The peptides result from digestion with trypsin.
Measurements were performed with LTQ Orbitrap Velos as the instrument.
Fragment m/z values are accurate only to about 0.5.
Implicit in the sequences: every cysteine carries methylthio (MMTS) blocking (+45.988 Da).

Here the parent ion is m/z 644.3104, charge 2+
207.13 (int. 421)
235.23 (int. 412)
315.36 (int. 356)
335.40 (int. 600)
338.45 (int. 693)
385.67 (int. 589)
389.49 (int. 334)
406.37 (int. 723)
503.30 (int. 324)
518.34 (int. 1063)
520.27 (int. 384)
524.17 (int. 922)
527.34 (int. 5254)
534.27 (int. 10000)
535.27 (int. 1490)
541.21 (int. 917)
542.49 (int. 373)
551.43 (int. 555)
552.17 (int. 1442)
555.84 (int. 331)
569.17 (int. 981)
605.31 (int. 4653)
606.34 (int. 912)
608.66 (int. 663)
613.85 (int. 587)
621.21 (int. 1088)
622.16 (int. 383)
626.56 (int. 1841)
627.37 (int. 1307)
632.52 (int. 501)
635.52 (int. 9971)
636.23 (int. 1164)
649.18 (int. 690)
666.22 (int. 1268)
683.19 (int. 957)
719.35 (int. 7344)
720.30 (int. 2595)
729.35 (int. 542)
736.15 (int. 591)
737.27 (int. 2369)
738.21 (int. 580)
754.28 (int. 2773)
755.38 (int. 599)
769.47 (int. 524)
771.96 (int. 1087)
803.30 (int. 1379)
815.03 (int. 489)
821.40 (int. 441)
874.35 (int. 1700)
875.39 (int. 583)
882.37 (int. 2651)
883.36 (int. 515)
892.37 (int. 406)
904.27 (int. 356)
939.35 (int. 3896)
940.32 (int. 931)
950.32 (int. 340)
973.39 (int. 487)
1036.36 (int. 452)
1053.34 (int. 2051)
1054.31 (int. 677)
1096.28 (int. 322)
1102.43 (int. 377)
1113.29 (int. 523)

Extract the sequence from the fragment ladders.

Neutral mass 1286.606 Da (precursor m/z 644.3104, 2+).

y series, read from the C-terminus, beginning at water plus a proton (19.018):
y ion 534.27: +515.25 = a gap of unknown composition
y ion 605.31: +71.04 = A
y ion 719.35: +114.04 = N
y ion 882.37: +163.02 = Y
y ion 939.35: +56.98 = G
y ion 1053.34: +113.99 = N
Intact peptide (MH+) less the final y ion: 234.27 = tentatively A + Y, or F + S, or H + P, or M(+15.99) + S, order unknown

b ions: N-terminus first, starting mass one proton (1.007):
b ion 569.17: +568.16 = a gap of unknown composition
b ion 683.19: +114.02 = N
b ion 754.28: +71.09 = A
b ion 950.32: +196.04 = tentatively P + V, order unknown
b ion 1113.29: +162.97 = Y
From the final b ion to the whole peptide (MH+ minus water): 156.31 = R

These steps get as far as [234.27]NGYNA[196.04]YR, leaving the gaps open.

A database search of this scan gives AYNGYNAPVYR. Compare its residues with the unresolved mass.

234.27: AY, 234.100 by calculation
196.04: PV, 196.121 by calculation
The peptide's calculated mass is 1286.604 Da.

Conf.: 99%
Fragment matches:
mz,ion
534.27,y4
605.31,y5 +A
719.35,y6 +N
882.37,y7 +Y
939.35,y8 +G
1053.34,y9 +N
527.34,y9 2+
569.17,b5
683.19,b6 +N
754.28,b7 +A
950.32,b9 +PV
1113.29,b10 +Y
1036.36,y9-NH3
552.17,b5-NH3
666.22,b6-NH3
736.15,b7-H2O
737.27,b7-NH3
207.13,a2
541.21,a5
635.52,p-H2O 2+
636.23,p-NH3 2+
535.27,y4 M+1
606.34,y5 M+1
720.30,y6 M+1
738.21,b7-NH3 M+1
755.38,b7 M+1
883.36,y7 M+1
940.32,y8 M+1
1054.31,y9 M+1